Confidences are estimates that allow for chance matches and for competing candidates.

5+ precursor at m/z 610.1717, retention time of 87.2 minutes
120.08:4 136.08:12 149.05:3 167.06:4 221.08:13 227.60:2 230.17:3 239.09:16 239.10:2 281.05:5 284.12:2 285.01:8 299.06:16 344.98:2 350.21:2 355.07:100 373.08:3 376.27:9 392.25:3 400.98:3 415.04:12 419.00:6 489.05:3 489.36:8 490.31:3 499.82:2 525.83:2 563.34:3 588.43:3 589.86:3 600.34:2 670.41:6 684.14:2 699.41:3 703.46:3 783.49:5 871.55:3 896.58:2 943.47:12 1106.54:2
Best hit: (+229.16)-VGGINLLTAGALAGVPAASLVTPADVIK(+229.16) - 90%
Mods: a TMT 6/10/11-plex tag on the N-terminus and a TMT 6/10/11-plex tag on K28 | Precursor mass error: +0.4 ppm | Matched intensity: 14% | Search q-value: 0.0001 | Protein match: Electrogenic aspartate/glutamate antiporter SLC25A12, mitochondrial (Slc25a12, Q8BH59) | Position in protein: 516-543 | Measured neutral mass: 3045.822 Da
Ions assigned: 376.27: y1, 489.36: y2, 670.41: b5, 783.49: b6, 588.43: y3, 230.17: whole tag, 871.55: y6, 703.46: y4, 896.58: b7

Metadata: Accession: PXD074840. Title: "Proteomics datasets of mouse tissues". This sample is of Mus musculus origin. Sample details: strain: C57BL/6N; sex: male and female mixed in TMT set. Cleavage enzyme: trypsin. The instrument was Orbitrap Exploris 240, and the fragmentation method was HCD.